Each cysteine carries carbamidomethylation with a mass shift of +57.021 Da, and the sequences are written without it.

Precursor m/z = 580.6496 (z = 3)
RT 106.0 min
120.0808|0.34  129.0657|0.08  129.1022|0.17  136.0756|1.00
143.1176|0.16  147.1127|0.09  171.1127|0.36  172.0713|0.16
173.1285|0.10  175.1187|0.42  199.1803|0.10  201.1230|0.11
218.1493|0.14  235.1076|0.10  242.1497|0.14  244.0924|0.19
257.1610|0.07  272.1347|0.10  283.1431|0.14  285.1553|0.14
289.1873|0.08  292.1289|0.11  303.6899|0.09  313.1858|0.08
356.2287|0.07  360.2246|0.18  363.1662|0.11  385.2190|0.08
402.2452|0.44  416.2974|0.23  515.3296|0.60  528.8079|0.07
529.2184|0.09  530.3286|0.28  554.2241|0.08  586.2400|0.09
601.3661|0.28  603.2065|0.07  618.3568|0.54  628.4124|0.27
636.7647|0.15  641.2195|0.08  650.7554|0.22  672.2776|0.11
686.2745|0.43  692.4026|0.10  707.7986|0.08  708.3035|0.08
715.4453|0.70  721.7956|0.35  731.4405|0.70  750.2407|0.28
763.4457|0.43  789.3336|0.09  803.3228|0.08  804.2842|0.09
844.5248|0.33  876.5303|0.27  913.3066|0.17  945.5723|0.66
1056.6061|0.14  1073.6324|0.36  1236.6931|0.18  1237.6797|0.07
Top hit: LGADFYQTLLSDLKR
Assignment confidence: firm
Formula: C79H126N20O24
Calculated monoisotopic mass: 1738.9254 Da
Share of listed intensity explained: 45%
Bonds covered: 10 of 14
Order not shown by the fragments: L1-G2, D4-F5, S11-D12, L13-K14
Annotated peaks:
| m/z | ion |
|---|---|
| 120.08 | imm(F) |
| 129.07 | GA internal |
| 136.08 | imm(Y) |
| 143.12 | a2 |
| 171.11 | b2 |
| 173.13 | LS-CO internal |
| 175.12 | y1 |
| 201.12 | LS internal |
| 242.15 | b3 |
| 244.09 | GAD internal |
| 257.16 | y4-H2O++ |
| 292.13 | YQ internal |
| 416.30 | y3 |
| 528.81 | y9-NH3++ |
| 554.22 | DFYQ internal |
| 618.36 | y5 |
| 731.44 | y6 |
| 844.52 | y7 |
| 945.57 | y8 |
| 1056.61 | y9-NH3 |
| 1073.63 | y9 |
| 1236.69 | y10 |
Probably mixed in: M(+15.99)PCTEDYLSLILNR/3 at m/z 580.95, with y3 402.25, y4 515.33, y5 628.41, y6 715.45, b6 750.24, b7 913.31

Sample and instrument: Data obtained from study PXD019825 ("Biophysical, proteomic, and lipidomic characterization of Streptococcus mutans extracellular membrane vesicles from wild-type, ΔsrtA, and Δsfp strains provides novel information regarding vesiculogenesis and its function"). Derived from Streptococcus mutans serotype C. Conditions of this sample: material: cytoplasmic membrane; medium: Terleckyj defined medium; genotype: wild type. Enzyme used for proteolysis: trypsin. Spectra from Q Exactive HF.